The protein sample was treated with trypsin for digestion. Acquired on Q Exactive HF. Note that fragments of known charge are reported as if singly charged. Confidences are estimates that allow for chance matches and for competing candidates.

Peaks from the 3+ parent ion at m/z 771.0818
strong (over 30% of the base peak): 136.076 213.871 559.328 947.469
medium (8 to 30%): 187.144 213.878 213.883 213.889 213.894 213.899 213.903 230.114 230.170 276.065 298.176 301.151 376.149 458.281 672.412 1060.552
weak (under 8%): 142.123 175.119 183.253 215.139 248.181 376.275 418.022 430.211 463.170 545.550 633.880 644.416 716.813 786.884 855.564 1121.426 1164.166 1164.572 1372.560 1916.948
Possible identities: {"[+229.1629]-LDTLC[+57.0215]DLYETLTITQAVI": "85%"}
Calculated mass: 2310.2232 Da; Precursor error: +0.2 ppm; Share of listed intensity explained: 42%; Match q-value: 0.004; Termini: one end was not made by the enzyme; Residues the ladder does not order: L1-D2, C5-D6, Y8-I18
Annotated peaks:
- Imm-Y, 136.076
- cleaved tag, 230.170
- TQA internal, 301.151
- b2, 458.281
- b3, 559.328
- a4, 644.416
- b4, 672.412
- b6, 947.469
- b7, 1060.552